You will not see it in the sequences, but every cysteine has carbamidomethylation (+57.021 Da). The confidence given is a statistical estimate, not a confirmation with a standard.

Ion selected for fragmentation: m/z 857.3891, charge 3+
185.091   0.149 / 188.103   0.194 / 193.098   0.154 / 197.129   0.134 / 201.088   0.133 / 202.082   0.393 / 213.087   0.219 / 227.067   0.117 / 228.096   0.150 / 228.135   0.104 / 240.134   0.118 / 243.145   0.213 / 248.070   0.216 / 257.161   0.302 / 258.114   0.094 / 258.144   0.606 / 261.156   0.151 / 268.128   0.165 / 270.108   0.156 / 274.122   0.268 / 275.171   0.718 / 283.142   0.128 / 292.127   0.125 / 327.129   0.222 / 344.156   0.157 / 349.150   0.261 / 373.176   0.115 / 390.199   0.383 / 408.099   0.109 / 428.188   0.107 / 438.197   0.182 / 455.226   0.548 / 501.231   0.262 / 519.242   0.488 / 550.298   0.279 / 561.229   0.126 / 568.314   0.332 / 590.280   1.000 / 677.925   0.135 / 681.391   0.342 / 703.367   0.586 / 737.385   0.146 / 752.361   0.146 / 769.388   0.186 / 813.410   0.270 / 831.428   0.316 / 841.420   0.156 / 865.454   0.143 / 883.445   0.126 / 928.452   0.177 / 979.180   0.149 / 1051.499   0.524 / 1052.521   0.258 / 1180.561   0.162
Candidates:
1. NSPDNKIICSCTEGYQLAEDQK (90%)
Theoretical neutral mass: 2569.1425 Da; Error: +1.2 ppm; Intensity explained: 72%; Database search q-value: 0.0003; From protein: Coagulation factor IX (F9, P16296); Measured neutral mass: 2569.145 Da
Ion assignments: 185.091 = SP internal; 201.088 = AE internal; 202.082 = b2+; 213.087 = PD internal; 243.145 = NK internal; 248.070 = CS internal; 257.161 = y2-H2O+; 258.144 = y2-NH3+; 274.122 = IC internal; 275.171 = y2+; 327.129 = PDN internal; 349.150 = GYQ internal; 373.176 = y3-NH3+; 390.199 = y3+; 408.099 = CSC internal; 455.226 = PDNK internal; 501.231 = y4-H2O+; 519.242 = y4+; 568.314 = PDNKI internal; 590.280 = y5+; 681.391 = PDNKII internal; 703.367 = y6+; 752.361 = b7-NH3+; 769.388 = b7+; 813.410 = y7-H2O+; 831.428 = y7+; 865.454 = b8-NH3+; 1051.499 = y9+; 1180.561 = y10+

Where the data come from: Sample origin: Rattus rattus. Experimental condition: material: limb bone; extract: acid-insoluble guanidine hydrochloride extract. Digest: trypsin. Acquisition was done on Q Exactive HF.